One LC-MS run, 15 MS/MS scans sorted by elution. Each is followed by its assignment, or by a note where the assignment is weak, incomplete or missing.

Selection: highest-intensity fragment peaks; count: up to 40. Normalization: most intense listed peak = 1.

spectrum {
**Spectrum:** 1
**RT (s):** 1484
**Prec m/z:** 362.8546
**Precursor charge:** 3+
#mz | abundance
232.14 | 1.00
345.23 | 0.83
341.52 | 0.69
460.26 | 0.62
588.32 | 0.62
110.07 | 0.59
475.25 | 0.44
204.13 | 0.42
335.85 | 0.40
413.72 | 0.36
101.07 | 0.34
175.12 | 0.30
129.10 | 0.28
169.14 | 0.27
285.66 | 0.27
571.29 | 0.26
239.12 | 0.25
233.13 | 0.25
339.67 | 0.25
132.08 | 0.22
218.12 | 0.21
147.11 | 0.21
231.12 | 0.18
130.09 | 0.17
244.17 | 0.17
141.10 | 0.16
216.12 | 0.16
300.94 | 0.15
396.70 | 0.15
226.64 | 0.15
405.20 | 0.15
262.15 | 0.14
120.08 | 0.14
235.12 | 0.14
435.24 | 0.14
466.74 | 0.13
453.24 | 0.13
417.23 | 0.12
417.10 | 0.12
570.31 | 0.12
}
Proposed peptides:
  M[Oxidation]ITHQDIGR (0.99)
Modifications: oxidation on M1 | Observed mass: 1085.542 Da | Stretches of unproven order: M1-I2, T3-H4
Labelled peaks:
175.12,y1
232.14,y2
345.23,y3
460.26,y4
588.32,y5
413.72,y7++
570.31,y5-H2O
571.29,y5-NH3
285.66,y5-H2O++
405.20,y7-NH3++
435.24,b4-CH4SO
233.13,a2
341.52,p-CH4SO+++
239.12,internal TH
101.07,immonium Q
110.07,immonium H

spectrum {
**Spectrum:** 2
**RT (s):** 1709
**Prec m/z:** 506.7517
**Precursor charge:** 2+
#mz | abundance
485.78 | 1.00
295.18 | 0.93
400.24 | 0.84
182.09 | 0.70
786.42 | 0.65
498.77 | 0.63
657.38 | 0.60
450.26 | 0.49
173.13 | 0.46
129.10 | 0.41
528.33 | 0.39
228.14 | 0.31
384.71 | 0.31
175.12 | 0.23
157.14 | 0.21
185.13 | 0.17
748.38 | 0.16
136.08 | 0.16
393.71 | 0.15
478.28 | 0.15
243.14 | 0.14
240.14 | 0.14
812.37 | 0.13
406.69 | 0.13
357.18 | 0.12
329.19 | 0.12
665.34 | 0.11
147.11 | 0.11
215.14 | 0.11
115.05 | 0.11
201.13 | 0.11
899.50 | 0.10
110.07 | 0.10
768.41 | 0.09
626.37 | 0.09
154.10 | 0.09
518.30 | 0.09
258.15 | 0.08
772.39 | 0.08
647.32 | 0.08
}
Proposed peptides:
  SLM[Oxidation]M[Oxidation]GLSNK (0.90)
Modifications: oxidation on M3 and oxidation on M4 | Observed mass: 1011.489 Da | Stretches of unproven order: S1-L2, G5-N8
Labelled peaks:
147.11,y1
518.30,y5
665.34,y6
812.37,y7
406.69,y7++
201.13,b2
129.10,y1-H2O
748.38,y7-CH4SO
173.13,a2

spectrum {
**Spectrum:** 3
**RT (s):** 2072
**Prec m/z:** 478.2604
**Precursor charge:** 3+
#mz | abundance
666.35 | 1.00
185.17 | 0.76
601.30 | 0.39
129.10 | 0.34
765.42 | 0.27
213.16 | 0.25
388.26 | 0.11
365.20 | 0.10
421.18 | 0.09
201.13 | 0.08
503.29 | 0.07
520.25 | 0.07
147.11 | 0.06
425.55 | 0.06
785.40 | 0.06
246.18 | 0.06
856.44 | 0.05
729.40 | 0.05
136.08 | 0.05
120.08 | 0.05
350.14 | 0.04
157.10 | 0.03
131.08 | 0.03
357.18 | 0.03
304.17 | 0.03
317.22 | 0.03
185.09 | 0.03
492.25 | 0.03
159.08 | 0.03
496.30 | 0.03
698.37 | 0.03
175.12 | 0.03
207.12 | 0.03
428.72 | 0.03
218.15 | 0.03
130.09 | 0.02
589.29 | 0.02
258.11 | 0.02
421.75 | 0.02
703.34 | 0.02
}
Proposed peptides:
  MANKQELVDSVAK (0.90)
Modifications: none | Observed mass: 1431.759 Da | Stretches of unproven order: M1-S10
Labelled peaks:
147.11,y1
218.15,y2
317.22,y3
130.09,y1-NH3
201.13,y2-NH3

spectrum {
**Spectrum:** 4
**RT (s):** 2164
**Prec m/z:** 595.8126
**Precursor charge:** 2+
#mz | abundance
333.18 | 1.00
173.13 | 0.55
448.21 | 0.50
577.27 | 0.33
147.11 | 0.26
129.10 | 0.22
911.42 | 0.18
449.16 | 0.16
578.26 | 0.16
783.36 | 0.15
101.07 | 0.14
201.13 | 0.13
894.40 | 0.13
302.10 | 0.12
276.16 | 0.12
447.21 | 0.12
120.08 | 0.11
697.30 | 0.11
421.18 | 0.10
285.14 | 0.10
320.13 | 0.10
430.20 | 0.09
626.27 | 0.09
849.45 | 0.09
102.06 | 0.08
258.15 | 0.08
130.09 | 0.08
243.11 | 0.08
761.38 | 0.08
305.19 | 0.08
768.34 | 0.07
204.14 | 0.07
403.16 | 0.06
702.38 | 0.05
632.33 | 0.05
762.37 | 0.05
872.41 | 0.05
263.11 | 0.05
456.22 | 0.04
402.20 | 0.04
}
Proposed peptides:
  GGQVFYLHNR (0.90)
Modifications: none | Observed mass: 1189.611 Da | Stretches of unproven order: G1-Q3, Y6-R10
Labelled peaks:
702.38,y5
849.45,y6
243.11,b3
120.08,immonium F

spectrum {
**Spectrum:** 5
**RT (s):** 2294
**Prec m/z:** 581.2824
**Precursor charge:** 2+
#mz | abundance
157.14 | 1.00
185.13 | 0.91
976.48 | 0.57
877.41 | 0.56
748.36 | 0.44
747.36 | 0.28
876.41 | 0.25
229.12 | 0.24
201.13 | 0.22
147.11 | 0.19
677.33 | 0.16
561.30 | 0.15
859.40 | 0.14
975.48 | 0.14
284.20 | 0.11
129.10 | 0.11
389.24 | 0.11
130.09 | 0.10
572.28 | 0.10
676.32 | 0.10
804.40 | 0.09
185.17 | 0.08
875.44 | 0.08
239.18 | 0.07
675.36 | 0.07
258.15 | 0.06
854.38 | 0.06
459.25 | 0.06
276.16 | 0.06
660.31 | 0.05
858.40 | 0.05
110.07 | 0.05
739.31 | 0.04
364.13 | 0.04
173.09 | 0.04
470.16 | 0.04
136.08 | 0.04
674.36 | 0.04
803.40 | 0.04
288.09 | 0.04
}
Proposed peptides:
  EDHLDEYIK (0.90)
Modifications: none | Observed mass: 1160.550 Da | Stretches of unproven order: E1-D2, H3-I8
Labelled peaks:
147.11,y1
459.25,y7++
130.09,y1-NH3
364.13,b3-H2O
572.28,p-H2O++
110.07,immonium H
136.08,immonium Y

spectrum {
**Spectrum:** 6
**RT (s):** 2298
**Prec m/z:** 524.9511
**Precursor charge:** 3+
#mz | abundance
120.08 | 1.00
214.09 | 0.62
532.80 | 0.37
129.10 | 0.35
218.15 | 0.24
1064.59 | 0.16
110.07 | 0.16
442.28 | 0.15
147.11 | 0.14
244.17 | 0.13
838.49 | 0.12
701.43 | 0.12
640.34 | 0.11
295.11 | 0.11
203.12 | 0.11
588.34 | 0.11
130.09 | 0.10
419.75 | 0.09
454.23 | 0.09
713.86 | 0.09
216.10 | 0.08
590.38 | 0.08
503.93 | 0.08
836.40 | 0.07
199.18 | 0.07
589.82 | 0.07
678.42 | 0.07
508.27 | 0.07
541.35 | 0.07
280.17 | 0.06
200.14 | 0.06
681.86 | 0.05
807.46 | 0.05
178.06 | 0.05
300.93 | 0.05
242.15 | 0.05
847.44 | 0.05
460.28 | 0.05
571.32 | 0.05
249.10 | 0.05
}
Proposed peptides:
  LINHADDGFAFKPK (0.60)
  another sequence or form (0.40)
Observed mass: 1571.831 Da
Labelled peaks:
147.11,y1
244.17,y2
836.40,b8
713.86,b13++
129.10,y1-H2O
130.09,y1-NH3
199.18,a2
110.07,immonium H
120.08,immonium F

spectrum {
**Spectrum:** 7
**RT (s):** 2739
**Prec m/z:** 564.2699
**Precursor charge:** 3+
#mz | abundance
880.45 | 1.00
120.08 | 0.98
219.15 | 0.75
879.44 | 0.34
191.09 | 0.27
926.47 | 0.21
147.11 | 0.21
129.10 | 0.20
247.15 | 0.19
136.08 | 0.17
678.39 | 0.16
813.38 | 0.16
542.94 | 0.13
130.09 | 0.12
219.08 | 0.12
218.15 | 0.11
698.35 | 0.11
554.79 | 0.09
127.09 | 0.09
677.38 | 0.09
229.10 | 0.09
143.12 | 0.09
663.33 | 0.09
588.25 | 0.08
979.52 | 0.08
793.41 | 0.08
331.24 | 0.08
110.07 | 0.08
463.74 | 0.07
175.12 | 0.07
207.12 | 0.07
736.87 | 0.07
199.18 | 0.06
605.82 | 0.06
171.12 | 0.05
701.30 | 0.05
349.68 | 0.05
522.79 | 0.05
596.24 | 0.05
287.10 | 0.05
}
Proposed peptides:
  M[Oxidation]AFDNGILDHDDLAK (0.99)
Modifications: oxidation on M1 | Observed mass: 1689.788 Da | Stretches of unproven order: M1-A2, N5-I7, H10-D12
Labelled peaks:
147.11,y1
218.15,y2
331.24,y3
698.35,y6
349.68,y6++
813.38,y7
926.47,y8
463.74,y8++
605.82,y11++
663.33,y12++
736.87,y13++
219.08,b2
129.10,y1-H2O
130.09,y1-NH3
588.25,b6-CH4SO
191.09,a2
542.94,p-CH4SO+++
143.12,internal GI-CO
171.12,internal GI
287.10,internal DNG
110.07,immonium H
120.08,immonium F

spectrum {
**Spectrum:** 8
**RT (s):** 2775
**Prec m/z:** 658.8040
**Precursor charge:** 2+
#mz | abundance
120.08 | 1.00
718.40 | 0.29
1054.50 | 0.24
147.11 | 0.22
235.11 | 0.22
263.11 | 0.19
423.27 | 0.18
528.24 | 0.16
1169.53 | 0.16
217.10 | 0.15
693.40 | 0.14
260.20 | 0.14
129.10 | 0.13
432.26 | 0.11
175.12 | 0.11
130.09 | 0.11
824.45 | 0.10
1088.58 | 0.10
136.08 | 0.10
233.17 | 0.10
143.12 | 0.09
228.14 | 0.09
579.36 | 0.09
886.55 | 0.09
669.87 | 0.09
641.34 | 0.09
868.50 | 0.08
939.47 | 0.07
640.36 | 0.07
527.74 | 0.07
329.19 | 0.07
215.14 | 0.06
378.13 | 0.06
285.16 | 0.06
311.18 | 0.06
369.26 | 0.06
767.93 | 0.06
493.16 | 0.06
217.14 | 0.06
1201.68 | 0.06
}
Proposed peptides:
  FDDDMNGVYLK (0.99)
Modifications: none | Observed mass: 1315.593 Da | Stretches of unproven order: G7-V8
Labelled peaks:
147.11,y1
260.20,y2
423.27,y3
579.36,y5
693.40,y6
824.45,y7
939.47,y8
1054.50,y9
1169.53,y10
263.11,b2
378.13,b3
493.16,b4
129.10,y1-H2O
130.09,y1-NH3
235.11,a2
120.08,immonium F
136.08,immonium Y

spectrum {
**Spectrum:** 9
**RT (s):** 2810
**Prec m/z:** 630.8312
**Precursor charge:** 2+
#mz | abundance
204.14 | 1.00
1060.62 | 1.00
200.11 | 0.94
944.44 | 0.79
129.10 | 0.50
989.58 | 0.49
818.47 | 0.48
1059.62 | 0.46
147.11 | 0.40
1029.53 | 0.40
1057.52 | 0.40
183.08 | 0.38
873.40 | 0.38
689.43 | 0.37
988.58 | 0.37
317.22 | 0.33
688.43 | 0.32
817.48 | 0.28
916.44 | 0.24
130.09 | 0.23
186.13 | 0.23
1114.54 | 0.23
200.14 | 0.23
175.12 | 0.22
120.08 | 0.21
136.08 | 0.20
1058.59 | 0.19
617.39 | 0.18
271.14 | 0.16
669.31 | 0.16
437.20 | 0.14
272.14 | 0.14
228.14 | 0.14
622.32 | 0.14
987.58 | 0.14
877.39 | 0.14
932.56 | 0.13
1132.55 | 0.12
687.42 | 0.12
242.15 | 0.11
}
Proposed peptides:
  RDFSYFGALGK (0.99)
Modifications: none | Observed mass: 1259.648 Da | Stretches of unproven order: R1-D2, F3-Y5, F6-G7
Labelled peaks:
147.11,y1
204.14,y2
317.22,y3
272.14,b2
669.31,b5
873.40,b7
437.20,b7++
944.44,b8
1057.52,b9
1114.54,b10
129.10,y1-H2O
130.09,y1-NH3
186.13,y2-H2O
916.44,a8
1029.53,a9
622.32,p-NH3++
242.15,internal GAL
120.08,immonium F
136.08,immonium Y

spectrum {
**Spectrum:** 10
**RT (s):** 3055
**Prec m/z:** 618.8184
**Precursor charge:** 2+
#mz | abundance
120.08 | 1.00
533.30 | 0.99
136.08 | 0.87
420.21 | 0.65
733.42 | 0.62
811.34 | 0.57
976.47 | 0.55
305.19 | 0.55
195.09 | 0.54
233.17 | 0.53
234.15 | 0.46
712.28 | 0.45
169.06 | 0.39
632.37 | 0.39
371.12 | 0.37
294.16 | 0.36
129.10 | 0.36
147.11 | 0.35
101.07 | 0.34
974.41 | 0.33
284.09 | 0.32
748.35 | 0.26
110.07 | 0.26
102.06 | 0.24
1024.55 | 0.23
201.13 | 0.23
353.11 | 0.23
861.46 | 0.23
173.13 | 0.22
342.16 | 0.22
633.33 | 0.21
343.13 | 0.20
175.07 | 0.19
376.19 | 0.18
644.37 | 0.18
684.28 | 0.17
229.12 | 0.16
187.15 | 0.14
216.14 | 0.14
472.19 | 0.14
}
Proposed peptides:
  FLDIDSEIER (0.90)
Modifications: none | Observed mass: 1235.622 Da | Stretches of unproven order: F1-L2, S6-R10
Labelled peaks:
633.33,y5
748.35,y6
976.47,y8
376.19,b3
233.17,a2
120.08,immonium F

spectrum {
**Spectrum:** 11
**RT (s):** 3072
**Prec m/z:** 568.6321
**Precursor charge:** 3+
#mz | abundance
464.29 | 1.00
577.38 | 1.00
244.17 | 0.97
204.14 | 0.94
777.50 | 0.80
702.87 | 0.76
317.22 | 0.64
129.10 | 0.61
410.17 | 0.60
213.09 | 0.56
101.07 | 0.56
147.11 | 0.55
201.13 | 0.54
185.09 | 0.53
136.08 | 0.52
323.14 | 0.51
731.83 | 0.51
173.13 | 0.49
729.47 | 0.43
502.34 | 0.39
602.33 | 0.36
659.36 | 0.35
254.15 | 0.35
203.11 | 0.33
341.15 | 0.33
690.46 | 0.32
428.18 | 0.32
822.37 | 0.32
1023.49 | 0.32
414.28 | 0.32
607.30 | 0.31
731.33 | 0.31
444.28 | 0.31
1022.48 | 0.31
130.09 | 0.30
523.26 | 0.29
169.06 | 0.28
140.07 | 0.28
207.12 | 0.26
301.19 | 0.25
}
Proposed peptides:
  EGLSNDDMLNILNKK (0.90)
Modifications: none | Observed mass: 1702.874 Da | Stretches of unproven order: E1-L3, D6-L9, N10-I11, L12-K14
Labelled peaks:
147.11,y1
502.34,y4
729.47,y6
602.33,y10++
659.36,y11++
702.87,y12++
129.10,y1-H2O
130.09,y1-NH3
169.06,b2-H2O

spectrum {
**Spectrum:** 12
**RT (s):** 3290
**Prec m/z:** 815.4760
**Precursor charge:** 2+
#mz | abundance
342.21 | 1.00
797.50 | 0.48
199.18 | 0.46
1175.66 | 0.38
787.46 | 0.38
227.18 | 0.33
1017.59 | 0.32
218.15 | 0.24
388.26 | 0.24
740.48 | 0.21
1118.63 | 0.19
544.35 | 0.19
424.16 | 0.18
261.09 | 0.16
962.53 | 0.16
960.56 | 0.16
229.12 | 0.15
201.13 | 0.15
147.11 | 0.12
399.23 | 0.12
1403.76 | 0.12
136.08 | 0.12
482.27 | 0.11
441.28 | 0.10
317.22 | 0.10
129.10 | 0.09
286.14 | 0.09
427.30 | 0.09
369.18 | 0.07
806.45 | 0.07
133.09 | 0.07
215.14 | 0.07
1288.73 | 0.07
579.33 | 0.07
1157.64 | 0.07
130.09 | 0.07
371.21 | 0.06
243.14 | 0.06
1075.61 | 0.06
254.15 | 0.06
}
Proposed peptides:
  ILDLGTGYGPVGVAVAK (0.99)
Modifications: none | Observed mass: 1628.937 Da | Stretches of unproven order: P10-V11, G12-V13
Labelled peaks:
147.11,y1
218.15,y2
317.22,y3
388.26,y4
544.35,y6
740.48,y8
797.50,y9
960.56,y10
1017.59,y11
1118.63,y12
1175.66,y13
1288.73,y14
1403.76,y15
227.18,b2
342.21,b3
129.10,y1-H2O
130.09,y1-NH3
201.13,y2-NH3
1157.64,y13-H2O
579.33,y13-H2O++
199.18,a2
229.12,internal LD
254.15,internal GPV
286.14,internal DLG
399.23,internal LDLG
136.08,immonium Y

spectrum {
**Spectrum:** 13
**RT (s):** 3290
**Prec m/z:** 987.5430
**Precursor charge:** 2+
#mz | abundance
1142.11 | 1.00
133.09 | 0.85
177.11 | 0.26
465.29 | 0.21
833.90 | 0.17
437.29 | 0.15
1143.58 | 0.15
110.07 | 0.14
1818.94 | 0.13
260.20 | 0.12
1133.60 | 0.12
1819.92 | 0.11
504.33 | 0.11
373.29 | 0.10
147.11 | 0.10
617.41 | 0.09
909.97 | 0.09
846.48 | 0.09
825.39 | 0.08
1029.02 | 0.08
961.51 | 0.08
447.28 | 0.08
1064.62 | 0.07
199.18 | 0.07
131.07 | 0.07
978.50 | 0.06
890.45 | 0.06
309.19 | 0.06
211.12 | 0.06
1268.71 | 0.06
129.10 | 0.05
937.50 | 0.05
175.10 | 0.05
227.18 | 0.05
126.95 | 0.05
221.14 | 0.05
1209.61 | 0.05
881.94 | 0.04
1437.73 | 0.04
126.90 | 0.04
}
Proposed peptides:
  AVMGFSIGFPAQEPGIKPK (0.60)
  another sequence or form (0.40)
Observed mass: 1973.071 Da
Labelled peaks:
147.11,y1
1064.62,y10
1268.71,y12
129.10,y1-H2O

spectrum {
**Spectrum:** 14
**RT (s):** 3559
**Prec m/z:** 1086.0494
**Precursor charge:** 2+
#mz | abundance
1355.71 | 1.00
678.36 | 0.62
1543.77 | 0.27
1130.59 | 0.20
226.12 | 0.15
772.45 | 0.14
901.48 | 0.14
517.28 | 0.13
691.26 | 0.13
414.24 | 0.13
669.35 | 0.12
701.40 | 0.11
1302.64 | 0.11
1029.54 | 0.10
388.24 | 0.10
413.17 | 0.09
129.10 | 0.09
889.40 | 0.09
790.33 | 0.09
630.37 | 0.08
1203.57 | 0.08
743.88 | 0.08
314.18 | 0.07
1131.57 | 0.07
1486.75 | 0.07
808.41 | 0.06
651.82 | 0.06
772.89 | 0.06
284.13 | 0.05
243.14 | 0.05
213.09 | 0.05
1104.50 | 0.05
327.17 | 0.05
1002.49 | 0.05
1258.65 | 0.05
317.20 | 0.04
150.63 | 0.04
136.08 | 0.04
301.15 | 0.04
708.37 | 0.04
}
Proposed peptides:
  AGLDDLDTQNFDDVIAHAIK (0.60)
  another sequence or form (0.40)
Observed mass: 2170.084 Da
Labelled peaks:
129.10,y1-H2O

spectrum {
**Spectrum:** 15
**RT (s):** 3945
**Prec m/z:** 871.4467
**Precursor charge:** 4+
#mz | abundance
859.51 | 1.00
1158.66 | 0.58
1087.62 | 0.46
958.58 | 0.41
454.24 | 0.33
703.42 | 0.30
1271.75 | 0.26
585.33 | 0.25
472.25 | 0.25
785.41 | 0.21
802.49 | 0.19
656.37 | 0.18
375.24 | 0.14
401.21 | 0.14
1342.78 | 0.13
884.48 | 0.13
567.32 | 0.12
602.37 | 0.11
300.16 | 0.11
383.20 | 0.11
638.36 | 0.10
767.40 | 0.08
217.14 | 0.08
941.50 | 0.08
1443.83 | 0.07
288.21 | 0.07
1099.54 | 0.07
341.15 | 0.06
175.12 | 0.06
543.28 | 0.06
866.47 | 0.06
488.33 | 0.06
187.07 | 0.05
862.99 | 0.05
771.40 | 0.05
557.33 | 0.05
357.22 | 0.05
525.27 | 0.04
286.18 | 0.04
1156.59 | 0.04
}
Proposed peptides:
  MLSQSQGLIDVLTDTDFFDHKETLLSEFPR (0.60)
  another sequence or form (0.40)
Observed mass: 3481.758 Da
Labelled peaks:
175.12,y1
1099.54,y18++
217.14,a2

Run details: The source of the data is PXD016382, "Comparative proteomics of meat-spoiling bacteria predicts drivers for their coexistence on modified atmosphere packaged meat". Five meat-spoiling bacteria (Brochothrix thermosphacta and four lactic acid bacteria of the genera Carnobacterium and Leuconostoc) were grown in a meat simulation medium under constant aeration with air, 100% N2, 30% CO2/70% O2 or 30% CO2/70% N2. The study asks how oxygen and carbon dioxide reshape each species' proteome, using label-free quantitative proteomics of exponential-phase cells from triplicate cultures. Experimental condition: material: bacterial cells; medium: meat simulation medium; time: exponential growth phase. The digestion used trypsin. Which instrument and fragmentation? Q Exactive HF-X and HCD.